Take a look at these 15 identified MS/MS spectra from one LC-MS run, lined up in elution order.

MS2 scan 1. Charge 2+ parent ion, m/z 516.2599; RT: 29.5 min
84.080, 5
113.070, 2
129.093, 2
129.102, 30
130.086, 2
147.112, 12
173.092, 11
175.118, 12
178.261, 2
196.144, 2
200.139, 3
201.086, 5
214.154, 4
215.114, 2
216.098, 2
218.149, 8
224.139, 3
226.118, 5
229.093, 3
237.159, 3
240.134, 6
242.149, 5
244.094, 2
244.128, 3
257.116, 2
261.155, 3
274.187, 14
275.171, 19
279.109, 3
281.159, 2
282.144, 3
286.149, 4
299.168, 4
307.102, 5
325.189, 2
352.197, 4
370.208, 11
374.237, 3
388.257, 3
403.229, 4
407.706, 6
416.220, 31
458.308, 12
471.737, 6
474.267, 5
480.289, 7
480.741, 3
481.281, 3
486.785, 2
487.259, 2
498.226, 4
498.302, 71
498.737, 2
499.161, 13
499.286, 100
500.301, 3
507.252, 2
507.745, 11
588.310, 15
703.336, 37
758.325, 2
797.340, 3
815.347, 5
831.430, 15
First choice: AEKDNAEVR
Match probability: 99%
Assignments: 84.080 (K-NH3 immonium), 173.092 (a2), 175.118 (y1), 201.086 (b2), 274.187 (y2), 403.229 (y3), 407.706 (y7-NH3^2), 416.220 (y7^2), 471.737 (y8-H2O^2), 474.267 (y4), 480.741 (y8^2), 507.252 (p-H2O^2), 507.745 (p-NH3^2), 588.310 (y5), 703.336 (y6), 758.325 (b7), 831.430 (y7)

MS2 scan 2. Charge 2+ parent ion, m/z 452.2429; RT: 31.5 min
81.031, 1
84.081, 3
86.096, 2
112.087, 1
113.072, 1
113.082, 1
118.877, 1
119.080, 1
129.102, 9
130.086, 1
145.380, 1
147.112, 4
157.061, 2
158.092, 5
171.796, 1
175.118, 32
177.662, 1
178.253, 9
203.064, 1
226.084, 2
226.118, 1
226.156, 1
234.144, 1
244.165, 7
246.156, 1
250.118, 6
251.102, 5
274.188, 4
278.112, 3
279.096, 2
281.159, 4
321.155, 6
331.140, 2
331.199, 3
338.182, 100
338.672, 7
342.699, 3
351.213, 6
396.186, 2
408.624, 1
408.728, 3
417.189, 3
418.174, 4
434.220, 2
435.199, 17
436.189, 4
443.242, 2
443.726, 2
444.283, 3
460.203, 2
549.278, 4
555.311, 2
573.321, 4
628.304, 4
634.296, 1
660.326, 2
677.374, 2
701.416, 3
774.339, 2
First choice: SDKEISPK
Match probability: 99%
Assignments: 84.081 (K-NH3 immonium), 86.096 (L/I immonium), 129.102 (y1-H2O), 130.086 (y1-NH3), 147.112 (y1), 203.064 (b2), 226.156 (y2-H2O), 244.165 (y2), 331.199 (y3), 342.699 (y6-NH3^2), 351.213 (y6^2), 408.728 (y7^2), 443.242 (p-H2O^2), 443.726 (p-NH3^2), 444.283 (y4), 460.203 (b4), 555.311 (y5-H2O), 573.321 (y5), 660.326 (b6), 701.416 (y6)

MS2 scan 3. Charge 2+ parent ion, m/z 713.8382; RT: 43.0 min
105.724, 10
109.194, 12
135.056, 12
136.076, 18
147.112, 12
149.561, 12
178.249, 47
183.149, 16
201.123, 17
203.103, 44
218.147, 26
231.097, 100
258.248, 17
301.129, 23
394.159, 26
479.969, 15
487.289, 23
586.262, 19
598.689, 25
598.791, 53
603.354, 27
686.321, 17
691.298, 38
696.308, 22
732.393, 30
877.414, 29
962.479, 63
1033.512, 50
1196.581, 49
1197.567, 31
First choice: TEYATEEGKEAAK
Match probability: 99%
Assignments: 136.076 (Y immonium), 147.112 (y1), 201.123 (y2-NH3), 203.103 (a2), 218.147 (y2), 231.097 (b2), 394.159 (b3), 598.791 (y11^2), 603.354 (y6), 732.393 (y7), 962.479 (y9), 1033.512 (y10), 1196.581 (y11)

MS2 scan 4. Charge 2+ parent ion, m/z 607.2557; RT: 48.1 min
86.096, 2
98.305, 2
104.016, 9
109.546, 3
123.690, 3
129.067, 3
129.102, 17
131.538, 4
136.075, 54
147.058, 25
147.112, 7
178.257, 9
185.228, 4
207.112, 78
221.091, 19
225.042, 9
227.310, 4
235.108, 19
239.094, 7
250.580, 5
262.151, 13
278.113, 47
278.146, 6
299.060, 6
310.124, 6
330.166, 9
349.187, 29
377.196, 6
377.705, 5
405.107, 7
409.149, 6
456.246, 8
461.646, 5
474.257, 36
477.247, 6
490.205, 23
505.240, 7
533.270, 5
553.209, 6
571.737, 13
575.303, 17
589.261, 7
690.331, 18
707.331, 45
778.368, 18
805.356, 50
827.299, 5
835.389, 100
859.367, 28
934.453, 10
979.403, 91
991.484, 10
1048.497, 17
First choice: AYC[+71.0371]DDTPTEK
Match probability: 90%
Assignments: 129.102 (y1-H2O), 136.075 (Y immonium), 147.112 (y1), 207.112 (a2), 235.108 (b2), 405.107 (int(C[+71.0371]DD)), 409.149 (b3), 456.246 (y4-H2O), 474.257 (y4), 490.205 (y8^2), 571.737 (y9^2), 575.303 (y5), 690.331 (y6), 805.356 (y7), 979.403 (y8)
Further peaks fit a co-eluting peptide: YGGVGATTNESR (2+, m/z 606.29): 221.091 (b2), 262.151 (y2), 278.113 (b3), 505.240 (b6), 707.331 (b8), 778.368 (y7), 835.389 (y8), 934.453 (y9), 991.484 (y10), 1048.497 (y11)

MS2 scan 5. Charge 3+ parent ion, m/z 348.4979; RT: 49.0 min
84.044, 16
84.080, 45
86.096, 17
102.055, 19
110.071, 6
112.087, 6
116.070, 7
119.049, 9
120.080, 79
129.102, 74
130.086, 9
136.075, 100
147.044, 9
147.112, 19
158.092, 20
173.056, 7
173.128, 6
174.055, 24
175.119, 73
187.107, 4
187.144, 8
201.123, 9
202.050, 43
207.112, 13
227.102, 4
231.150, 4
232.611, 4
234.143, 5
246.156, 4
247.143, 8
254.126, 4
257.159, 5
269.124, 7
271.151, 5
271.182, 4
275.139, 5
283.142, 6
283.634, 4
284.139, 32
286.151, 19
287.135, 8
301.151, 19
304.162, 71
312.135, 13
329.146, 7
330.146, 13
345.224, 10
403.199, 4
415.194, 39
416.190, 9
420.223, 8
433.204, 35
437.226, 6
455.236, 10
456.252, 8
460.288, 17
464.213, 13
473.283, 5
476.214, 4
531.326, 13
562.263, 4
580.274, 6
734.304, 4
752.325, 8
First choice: YKGDFEER
Match probability: 99%
Assignments: 84.044 (E-H2O immonium), 84.080 (K-NH3 immonium), 102.055 (E immonium), 112.087 (R-NH3 immonium), 120.080 (F immonium), 136.075 (Y immonium), 158.092 (y1-NH3), 173.056 (int(GD)), 175.119 (y1), 232.611 (b4^2), 275.139 (b2-NH3), 286.151 (y2-H2O), 287.135 (y2-NH3), 301.151 (int(KGD)), 304.162 (y2), 415.194 (y3-H2O), 433.204 (y3), 464.213 (b4), 562.263 (y4-H2O), 580.274 (y4), 734.304 (y6-H2O), 752.325 (y6)

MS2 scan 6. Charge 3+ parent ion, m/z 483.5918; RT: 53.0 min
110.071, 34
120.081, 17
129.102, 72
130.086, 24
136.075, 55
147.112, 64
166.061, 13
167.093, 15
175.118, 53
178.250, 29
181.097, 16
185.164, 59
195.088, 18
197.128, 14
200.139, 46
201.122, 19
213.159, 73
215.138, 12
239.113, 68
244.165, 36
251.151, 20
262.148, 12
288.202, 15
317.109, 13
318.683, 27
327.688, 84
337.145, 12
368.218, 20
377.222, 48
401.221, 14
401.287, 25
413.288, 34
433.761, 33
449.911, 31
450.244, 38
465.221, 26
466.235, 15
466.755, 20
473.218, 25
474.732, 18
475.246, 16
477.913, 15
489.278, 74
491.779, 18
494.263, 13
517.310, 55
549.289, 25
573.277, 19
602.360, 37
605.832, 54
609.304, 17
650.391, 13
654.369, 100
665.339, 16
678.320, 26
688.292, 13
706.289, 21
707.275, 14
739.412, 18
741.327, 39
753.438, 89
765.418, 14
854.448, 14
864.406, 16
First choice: THLDKDHLSLNR
Match probability: 99%
Assignments: 110.071 (H immonium), 175.118 (y1), 239.113 (b2), 449.911 (y11^3), 450.244 (y11^3 13C), 477.913 (p-NH3^3), 489.278 (y4), 491.779 (y8^2), 549.289 (y9^2), 602.360 (y5), 605.832 (y10^2), 739.412 (y6), 854.448 (y7)

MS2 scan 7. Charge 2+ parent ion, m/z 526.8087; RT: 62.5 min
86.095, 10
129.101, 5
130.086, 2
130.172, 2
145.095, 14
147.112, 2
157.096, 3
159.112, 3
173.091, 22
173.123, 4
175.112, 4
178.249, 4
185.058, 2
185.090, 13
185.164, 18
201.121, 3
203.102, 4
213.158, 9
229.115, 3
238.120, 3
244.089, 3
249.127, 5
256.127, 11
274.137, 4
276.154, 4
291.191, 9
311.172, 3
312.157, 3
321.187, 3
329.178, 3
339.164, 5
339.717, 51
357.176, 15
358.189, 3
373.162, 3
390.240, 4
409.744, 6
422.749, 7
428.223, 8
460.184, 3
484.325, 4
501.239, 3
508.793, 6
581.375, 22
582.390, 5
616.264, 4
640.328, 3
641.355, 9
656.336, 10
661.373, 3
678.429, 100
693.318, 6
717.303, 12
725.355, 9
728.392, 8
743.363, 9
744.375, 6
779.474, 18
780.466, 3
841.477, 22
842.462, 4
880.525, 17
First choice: TATTPPPVLR
Match probability: 99%
Assignments: 86.095 (L/I immonium), 145.095 (a2), 173.091 (b2), 185.090 (int(TT-H2O)), 185.164 (int(VL-CO)), 203.102 (int(TT)), 213.158 (int(VL)), 256.127 (b3-H2O), 274.137 (b3), 291.191 (y5^2), 339.717 (y6^2), 357.176 (b4-H2O), 390.240 (y7^2), 484.325 (y4), 581.375 (y5), 678.429 (y6), 779.474 (y7), 880.525 (y8)

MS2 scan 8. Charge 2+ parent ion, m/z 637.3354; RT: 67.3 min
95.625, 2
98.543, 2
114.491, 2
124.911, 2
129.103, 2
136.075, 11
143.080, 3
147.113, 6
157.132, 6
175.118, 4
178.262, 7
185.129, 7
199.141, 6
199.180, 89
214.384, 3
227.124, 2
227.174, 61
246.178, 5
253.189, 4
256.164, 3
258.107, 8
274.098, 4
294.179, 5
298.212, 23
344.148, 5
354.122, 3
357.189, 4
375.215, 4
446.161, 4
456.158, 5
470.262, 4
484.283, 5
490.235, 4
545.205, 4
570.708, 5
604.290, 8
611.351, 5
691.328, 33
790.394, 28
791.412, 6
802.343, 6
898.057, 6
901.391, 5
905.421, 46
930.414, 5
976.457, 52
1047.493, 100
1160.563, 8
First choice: LLAADVSNDEVK
Match probability: 99%
Assignments: 129.103 (y1-H2O), 143.080 (int(AA)), 147.113 (y1), 157.132 (int(LA-CO)), 185.129 (int(LA)), 199.180 (a2), 227.174 (b2), 246.178 (y2), 256.164 (int(LAA)), 258.107 (int(AAD)), 298.212 (b3), 484.283 (b5), 604.290 (y5), 691.328 (y6), 790.394 (y7), 905.421 (y8), 976.457 (y9), 1047.493 (y10), 1160.563 (y11)

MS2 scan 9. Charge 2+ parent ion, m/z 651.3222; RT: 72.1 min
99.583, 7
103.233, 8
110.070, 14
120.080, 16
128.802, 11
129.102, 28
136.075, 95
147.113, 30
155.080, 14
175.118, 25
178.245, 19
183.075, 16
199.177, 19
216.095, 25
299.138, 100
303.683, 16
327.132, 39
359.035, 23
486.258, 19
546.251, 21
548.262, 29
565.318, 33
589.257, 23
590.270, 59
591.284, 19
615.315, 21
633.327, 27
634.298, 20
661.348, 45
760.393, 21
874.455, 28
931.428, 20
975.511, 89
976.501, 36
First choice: YYTNVLSNAEK
Match probability: 99%
Assignments: 129.102 (y1-H2O), 136.075 (Y immonium), 147.113 (y1), 216.095 (int(TN)), 299.138 (a2), 327.132 (b2), 548.262 (y5), 661.348 (y6), 874.455 (y8), 975.511 (y9)

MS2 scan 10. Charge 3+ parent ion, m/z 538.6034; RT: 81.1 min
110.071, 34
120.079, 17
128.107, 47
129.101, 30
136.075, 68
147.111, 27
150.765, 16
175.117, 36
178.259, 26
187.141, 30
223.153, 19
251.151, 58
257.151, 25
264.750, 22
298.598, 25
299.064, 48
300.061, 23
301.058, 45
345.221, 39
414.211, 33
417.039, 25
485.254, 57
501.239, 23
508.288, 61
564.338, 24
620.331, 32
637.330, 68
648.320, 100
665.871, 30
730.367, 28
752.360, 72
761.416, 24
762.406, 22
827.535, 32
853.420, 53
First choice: HIYAYLTDEYAVR
Match probability: 99%
Assignments: 110.071 (H immonium), 136.075 (Y immonium), 175.117 (y1), 223.153 (a2), 251.151 (b2), 345.221 (y3), 414.211 (b3), 485.254 (b4), 508.288 (y4), 637.330 (y5), 648.320 (b5), 730.367 (y12-NH3^2), 752.360 (y6), 853.420 (y7)

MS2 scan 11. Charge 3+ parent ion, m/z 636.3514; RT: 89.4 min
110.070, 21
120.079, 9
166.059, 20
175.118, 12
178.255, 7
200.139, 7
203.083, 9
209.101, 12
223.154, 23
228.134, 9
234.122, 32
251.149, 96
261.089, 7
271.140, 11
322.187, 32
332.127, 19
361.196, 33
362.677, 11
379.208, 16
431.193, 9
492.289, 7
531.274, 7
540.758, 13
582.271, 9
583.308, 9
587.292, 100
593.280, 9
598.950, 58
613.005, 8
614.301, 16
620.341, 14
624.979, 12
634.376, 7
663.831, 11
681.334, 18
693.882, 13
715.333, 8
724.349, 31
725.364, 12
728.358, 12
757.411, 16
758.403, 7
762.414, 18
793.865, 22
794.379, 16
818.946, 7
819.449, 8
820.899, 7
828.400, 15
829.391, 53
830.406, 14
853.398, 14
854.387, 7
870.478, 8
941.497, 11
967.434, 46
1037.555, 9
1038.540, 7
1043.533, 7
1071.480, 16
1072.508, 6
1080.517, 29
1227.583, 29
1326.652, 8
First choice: AAQLHLGFQALHQFAVR
Match probability: 90%
Assignments: 110.070 (H immonium), 120.079 (F immonium), 175.118 (y1), 271.140 (b3), 379.208 (y6^2), 492.289 (y4), 620.341 (y5), 634.376 (b6), 693.882 (y12^2), 757.411 (y6), 762.414 (y13^2), 818.946 (y14^2), 819.449 (y14^2 13C), 870.478 (y7), 1037.555 (b10)
Further peaks fit a co-eluting peptide: LHAMEVFLNEHPEWR (3+, m/z 636.65): 251.149 (b2), 322.187 (b3), 361.196 (y2), 582.271 (b5), 587.292 (y4), 681.334 (b6), 724.349 (y5), 828.400 (b7), 967.434 (y7), 1080.517 (y8), 1227.583 (y9), 1326.652 (y10)

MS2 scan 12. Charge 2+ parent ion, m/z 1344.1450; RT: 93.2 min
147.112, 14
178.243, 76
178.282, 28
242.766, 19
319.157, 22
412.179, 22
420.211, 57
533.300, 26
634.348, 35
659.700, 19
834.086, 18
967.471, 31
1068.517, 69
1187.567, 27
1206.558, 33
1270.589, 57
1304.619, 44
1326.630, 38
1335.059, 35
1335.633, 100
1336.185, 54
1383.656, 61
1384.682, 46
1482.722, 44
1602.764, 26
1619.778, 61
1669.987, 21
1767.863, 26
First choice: EGKDTYVQFHVLSDTGFETLTGDK
Match probability: 90%
Assignments: 147.112 (y1), 319.157 (y3), 412.179 (b4-H2O), 420.211 (y4), 533.300 (y5), 634.348 (y6), 967.471 (y9), 1068.517 (b9), 1187.567 (b10-H2O), 1270.589 (y12), 1304.619 (b11), 1335.633 (p-NH3^2), 1383.656 (y13), 1482.722 (y14), 1602.764 (b14-NH3), 1619.778 (b14)

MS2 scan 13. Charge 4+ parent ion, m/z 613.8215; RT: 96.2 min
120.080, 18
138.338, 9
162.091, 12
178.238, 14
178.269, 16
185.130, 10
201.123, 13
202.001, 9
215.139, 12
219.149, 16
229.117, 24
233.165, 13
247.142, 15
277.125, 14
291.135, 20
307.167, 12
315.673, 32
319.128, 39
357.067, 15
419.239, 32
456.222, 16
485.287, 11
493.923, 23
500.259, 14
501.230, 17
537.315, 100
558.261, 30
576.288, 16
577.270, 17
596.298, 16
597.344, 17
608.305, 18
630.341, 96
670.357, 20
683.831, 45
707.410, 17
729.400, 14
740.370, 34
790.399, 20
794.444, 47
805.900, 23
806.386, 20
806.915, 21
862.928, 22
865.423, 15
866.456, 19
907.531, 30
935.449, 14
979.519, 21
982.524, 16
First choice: KGDTIWIHDYHLMLVPQMVR
Match probability: 90%
Assignments: 315.673 (y5^2), 456.222 (b11^3), 493.923 (b12^3), 608.305 (b15^3), 630.341 (y5), 683.831 (b11^2), 729.400 (y6), 740.370 (b12^2), 805.900 (b13^2)

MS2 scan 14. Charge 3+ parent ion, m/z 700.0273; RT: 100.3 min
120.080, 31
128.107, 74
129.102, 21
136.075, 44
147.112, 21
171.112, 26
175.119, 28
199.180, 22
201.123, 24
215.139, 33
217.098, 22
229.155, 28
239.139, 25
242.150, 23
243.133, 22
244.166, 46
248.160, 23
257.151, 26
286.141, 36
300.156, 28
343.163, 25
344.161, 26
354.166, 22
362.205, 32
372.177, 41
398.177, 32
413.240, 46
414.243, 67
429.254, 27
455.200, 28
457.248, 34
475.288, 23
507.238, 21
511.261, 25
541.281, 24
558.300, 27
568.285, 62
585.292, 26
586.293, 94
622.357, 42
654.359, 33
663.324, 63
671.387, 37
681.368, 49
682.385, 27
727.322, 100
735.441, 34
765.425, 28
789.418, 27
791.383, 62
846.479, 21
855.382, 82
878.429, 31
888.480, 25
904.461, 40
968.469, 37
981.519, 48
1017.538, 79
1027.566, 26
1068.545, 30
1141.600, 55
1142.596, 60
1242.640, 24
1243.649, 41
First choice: LISM(+15.99)GLSAVEIIQGYNM(+15.99)AR
Match probability: 90%
Assignments: 136.075 (Y immonium), 175.119 (y1), 199.180 (a2), 300.156 (int(AVE)), 413.240 (int(AVEI)), 507.238 (y4), 541.281 (y9^2), 663.324 (y6-CH4SO), 727.322 (y6), 789.418 (b8), 791.383 (y7-CH4SO), 855.382 (y7), 888.480 (b9), 968.469 (y8), 1017.538 (b10)

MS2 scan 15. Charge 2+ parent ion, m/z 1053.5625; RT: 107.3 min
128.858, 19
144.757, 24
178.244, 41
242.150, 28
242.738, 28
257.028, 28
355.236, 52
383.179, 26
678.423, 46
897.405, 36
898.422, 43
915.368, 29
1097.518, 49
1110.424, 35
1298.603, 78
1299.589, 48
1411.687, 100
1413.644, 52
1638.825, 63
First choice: QLLLNILNSSIAQYSGSER
Match probability: 90%
Assignments: 242.150 (b2), 355.236 (b3), 678.423 (b6-NH3), 897.405 (y8), 1097.518 (y10), 1298.603 (y12), 1411.687 (y13), 1638.825 (y15)

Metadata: Yeast (Saccharomyces cerevisiae) strains expressing HA-tagged Tom40 or a Tom40-18 variant were compared with a pdr5-deletion strain carrying the empty p426-ADH vector, four replicates each. The design likely probes proteins associated with the mitochondrial outer membrane translocase Tom40. Experimental condition: organism: Saccharomyces cerevisiae. The proteins had been digested by trypsin. Fragmentation was carried out by HCD.